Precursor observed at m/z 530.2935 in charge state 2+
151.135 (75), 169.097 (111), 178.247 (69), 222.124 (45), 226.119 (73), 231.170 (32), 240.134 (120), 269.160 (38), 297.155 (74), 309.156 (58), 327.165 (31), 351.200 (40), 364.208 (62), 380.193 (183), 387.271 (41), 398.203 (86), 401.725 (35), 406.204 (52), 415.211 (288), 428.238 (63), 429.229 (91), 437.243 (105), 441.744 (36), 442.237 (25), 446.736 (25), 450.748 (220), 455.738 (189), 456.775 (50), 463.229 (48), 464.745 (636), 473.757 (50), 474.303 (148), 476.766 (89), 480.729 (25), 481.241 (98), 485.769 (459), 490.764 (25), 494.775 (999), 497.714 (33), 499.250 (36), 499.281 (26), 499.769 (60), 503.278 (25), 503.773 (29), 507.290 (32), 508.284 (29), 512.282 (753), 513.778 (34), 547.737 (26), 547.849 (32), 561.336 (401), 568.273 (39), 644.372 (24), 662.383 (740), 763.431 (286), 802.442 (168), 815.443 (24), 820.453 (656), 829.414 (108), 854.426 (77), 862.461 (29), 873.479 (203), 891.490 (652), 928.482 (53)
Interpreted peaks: 169.097: b2, 222.124: b3-H2O, 226.119: internal PAG, 231.170: y2, 240.134: b3, 269.160: a4, 297.155: b4, 327.165: internal PAGT, 380.193: b5-H2O, 387.271: y3, 398.203: b5, 401.725: y8-H2O^2, 406.204: b9-H2O^2, 415.211: b9^2, 437.243: y9-H2O^2, 455.738: b10-H2O^2, 464.745: b10^2, 474.303: y4, 481.241: b6-H2O, 485.769: y10-H2O^2, 494.775: y10^2, 499.250: b6, 561.336: y5, 568.273: b7-H2O, 644.372: y6-H2O, 662.383: y6, 763.431: y7, 802.442: y8-H2O, 820.453: y8, 829.414: b9, 873.479: y9-H2O, 891.490: y9, 928.482: b10
Likeliest peptide: APAGTTSSRVL (high)
Precursor error: +0.4 ppm
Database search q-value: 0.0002
Neutral mass: 1058.572 Da
Order taken from the database: none

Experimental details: The sample was obtained from Homo sapiens. Sample conditions: material: CD34-enriched hematopoietic progenitor cells from mobilized blood; clinical group: benign (no hematological malignancy); extract: HLA class I peptides (W6/32 immunoaffinity); method: nano-LC-MS/MS, Orbitrap Fusion Lumos, CID, positive. Data were acquired on peptides that had not been treated with a protease. MS2 fragmentation method: CID.